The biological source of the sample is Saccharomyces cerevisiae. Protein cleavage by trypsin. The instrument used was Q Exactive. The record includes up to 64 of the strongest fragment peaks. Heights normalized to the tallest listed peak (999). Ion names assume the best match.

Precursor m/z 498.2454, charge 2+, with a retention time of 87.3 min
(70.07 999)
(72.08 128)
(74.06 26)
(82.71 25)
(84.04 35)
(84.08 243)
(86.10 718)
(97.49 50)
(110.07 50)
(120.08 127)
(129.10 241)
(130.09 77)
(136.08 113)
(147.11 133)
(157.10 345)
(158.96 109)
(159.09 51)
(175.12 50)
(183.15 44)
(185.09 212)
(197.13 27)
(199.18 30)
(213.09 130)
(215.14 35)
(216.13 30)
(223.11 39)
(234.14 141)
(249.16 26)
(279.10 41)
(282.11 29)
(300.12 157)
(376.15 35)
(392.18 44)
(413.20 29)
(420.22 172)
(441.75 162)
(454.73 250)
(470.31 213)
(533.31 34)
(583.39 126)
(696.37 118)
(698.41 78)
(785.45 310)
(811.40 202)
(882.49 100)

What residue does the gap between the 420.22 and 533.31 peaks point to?
The distance between the peaks is 113.09, which fits the residue mass of leucine or isoleucine (L/I), 113.08.

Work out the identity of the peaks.
ion	m/z
Imm-P	70.07
Imm-K-NH3	84.08
Imm-L/I	86.10
y1-H2O	129.10
y1-NH3	130.09
Imm-Y	136.08
y1	147.11
a2	157.10
Imm-W	159.09
b2	185.09
internal PD	213.09
y2-H2O	216.13
y2	234.14
internal DY	279.10
b3-H2O	282.11
b3	300.12
internal PDY	376.15
internal DYL	392.18
y3	420.22
y7(2+)	454.73
y4	533.31
y5	696.37
y6	811.40

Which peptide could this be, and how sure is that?
SPDYLWSK (secure)
Likely interfering peptide: IPSDLPVVR, 2+, precursor 498.30. Ions: y1 175.12, b4 413.20, y4 470.31, y5 583.39, y7 785.45